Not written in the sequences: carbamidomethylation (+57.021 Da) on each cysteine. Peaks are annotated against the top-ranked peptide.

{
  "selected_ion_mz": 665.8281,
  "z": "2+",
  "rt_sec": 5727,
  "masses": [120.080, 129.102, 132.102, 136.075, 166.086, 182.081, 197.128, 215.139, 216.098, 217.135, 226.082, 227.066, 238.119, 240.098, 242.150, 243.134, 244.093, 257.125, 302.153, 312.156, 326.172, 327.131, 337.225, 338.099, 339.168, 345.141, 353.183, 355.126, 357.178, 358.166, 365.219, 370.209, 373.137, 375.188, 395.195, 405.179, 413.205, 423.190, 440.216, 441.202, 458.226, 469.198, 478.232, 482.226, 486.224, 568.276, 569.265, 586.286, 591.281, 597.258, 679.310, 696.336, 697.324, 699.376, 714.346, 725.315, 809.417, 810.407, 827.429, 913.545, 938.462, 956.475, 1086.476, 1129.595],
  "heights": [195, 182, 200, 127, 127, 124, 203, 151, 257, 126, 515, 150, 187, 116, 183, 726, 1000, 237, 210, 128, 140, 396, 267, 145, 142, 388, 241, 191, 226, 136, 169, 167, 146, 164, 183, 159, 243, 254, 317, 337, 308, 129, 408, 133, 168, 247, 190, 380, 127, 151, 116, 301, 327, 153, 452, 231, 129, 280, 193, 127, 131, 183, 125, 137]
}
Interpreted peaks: 132.102 y1; 375.188 y3; 244.093 b2; 345.141 b3; 458.226 b4; 586.286 b5; 714.346 b6; 827.429 b7; 956.475 b8; 243.134 y2-H2O; 357.178 y3-H2O; 358.166 y3-NH3; 486.224 y4-H2O; 226.082 b2-H2O; 227.066 b2-NH3; 327.131 b3-H2O; 440.216 b4-H2O; 441.202 b4-NH3; 568.276 b5-H2O; 569.265 b5-NH3; 696.336 b6-H2O; 697.324 b6-NH3; 809.417 b7-H2O; 810.407 b7-NH3; 938.462 b8-H2O; 216.098 a2; 197.128 int TI-H2O; 215.139 int TI; 242.150 int IQ; 257.125 int QQ; 355.126 int ENE-H2O; 370.209 int IQQ; 373.137 int ENE
Peptide call: QDTIQQLENEL [99%]
Intensity explained: 64%; Measured neutral mass: 1329.642 Da; Residues the ladder does not order: Q1-D2, N9-E10

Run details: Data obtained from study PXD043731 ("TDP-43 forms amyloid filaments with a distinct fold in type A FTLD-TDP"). The sample under study is from Homo sapiens. The protease used was chymotrypsin. The measurements used Orbitrap Eclipse as the mass spectrometer and HCD for fragmentation.